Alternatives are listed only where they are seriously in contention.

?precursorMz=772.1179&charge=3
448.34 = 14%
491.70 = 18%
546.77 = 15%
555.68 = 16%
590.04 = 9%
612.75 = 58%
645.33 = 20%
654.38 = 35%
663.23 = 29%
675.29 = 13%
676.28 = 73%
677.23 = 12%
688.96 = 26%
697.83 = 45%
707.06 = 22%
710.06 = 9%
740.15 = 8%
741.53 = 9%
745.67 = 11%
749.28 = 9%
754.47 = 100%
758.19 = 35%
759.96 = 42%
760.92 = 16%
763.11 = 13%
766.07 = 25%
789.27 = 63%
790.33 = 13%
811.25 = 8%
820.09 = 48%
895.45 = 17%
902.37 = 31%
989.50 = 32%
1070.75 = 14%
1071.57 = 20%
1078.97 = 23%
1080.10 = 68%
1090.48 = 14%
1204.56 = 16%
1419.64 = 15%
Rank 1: (+304.21)-VQLLHSQNTSLIN(-17.03)QK(+304.21) - uncertain, 55%; (+304.21)-VQLLHSQNTSLINQ(-17.03)K(+304.21) - outside chance, 15%
These differ only in where the modification sits.
Measured neutral mass: 2313.332 Da
Ions assigned under the best match: 448.34 (b5^2+), 491.70 (b6^2+), 546.77 (b7-H2O^2+), 555.68 (b7^2+), 612.75 (b8^2+), 645.33 (b3), 654.38 (b9-H2O^2+), 663.23 (b9^2+), 676.28 (y3), 677.23 (y3 13C), 697.83 (b10-H2O^2+), 707.06 (b10^2+), 754.47 (b11-H2O^2+), 766.07 (parent-H2O^3+), 789.27 (y4), 790.33 (y4 13C), 820.09 (b12^2+), 895.45 (b5), 902.37 (y5), 989.50 (y6), 1090.48 (y7), 1204.56 (y8), 1419.64 (y10)

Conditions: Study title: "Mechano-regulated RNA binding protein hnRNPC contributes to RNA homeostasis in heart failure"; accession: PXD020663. Origin (species): Homo sapiens. Digestion: trypsin. Fragment spectra were generated by CID and measured on Orbitrap Fusion Lumos. Low-resolution MS/MS; allow 0.5 m/z on fragment masses.